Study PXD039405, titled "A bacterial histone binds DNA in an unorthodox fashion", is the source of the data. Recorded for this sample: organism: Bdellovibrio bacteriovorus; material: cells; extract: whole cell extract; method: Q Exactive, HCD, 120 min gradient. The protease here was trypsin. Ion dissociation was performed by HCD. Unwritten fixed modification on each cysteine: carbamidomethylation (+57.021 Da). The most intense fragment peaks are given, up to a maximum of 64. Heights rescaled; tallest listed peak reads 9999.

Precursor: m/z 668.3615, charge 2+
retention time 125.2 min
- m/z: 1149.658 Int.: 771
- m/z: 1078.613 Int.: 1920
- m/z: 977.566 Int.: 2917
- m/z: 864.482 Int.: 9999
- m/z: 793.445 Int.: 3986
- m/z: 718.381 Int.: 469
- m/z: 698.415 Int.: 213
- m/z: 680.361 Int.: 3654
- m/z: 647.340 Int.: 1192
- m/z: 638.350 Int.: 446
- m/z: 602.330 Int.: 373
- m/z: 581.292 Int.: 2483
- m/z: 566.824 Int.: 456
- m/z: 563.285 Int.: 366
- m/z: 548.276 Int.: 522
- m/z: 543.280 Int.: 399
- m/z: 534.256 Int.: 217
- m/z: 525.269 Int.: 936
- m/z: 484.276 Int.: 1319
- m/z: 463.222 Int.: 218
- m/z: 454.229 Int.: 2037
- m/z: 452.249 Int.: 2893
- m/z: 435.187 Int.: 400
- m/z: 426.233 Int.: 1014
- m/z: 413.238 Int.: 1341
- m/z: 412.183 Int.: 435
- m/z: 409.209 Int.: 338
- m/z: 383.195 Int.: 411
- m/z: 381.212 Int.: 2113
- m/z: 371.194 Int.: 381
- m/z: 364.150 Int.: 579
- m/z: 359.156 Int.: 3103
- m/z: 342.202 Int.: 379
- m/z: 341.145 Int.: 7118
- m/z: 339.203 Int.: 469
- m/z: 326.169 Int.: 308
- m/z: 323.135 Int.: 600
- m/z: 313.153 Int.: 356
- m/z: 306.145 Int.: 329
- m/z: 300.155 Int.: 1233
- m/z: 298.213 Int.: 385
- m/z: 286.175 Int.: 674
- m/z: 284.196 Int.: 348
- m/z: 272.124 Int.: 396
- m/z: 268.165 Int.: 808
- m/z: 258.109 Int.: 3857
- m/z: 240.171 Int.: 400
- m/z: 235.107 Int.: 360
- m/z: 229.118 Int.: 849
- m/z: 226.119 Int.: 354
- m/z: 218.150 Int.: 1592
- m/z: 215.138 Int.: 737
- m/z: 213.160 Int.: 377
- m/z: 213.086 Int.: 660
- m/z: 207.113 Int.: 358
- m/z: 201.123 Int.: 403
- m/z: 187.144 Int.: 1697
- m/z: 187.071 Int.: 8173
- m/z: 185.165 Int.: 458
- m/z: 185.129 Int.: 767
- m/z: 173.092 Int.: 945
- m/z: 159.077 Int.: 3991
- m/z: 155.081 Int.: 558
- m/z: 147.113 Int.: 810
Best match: DAATIALVEAYAK, probability 0.99
Modifications: none; Error: +0.2 ppm; Explained intensity: 88%; Bonds covered: 11 of 12; Taxon: Bdellovibrio bacteriovorus; Precursor neutral mass: 1334.708 Da
Matched peaks: 147.113: y1+, 155.081: internal AT-H2O, 159.077: a2+, 173.092: internal AT, 185.129: internal IA, 185.165: internal LV-CO, 187.071: b2+, 187.144: internal TI-CO, 201.123: y2-NH3+, 207.113: internal AY-CO, 213.160: internal LV, 215.138: internal TI, 218.150: y2+, 229.118: internal VE, 235.107: internal AY, 258.109: b3+, 268.165: internal ATI-H2O, 284.196: internal ALV, 286.175: internal ATI, 298.213: internal IAL, 300.155: internal VEA, 306.145: internal AYA, 341.145: b4-H2O+, 342.202: internal LVE, 359.156: b4+, 364.150: internal EAY, 381.212: y3+, 413.238: internal ALVE, 435.187: internal EAYA, 452.249: y4+, 454.229: b5-H2O+, 525.269: b6-H2O+, 543.280: b6+, 563.285: y5-H2O+, 581.292: y5+, 602.330: y12-NH3++, 638.350: b7-H2O+, 680.361: y6+, 793.445: y7+, 864.482: y8+, 977.566: y9+, 1078.613: y10+, 1149.658: y11+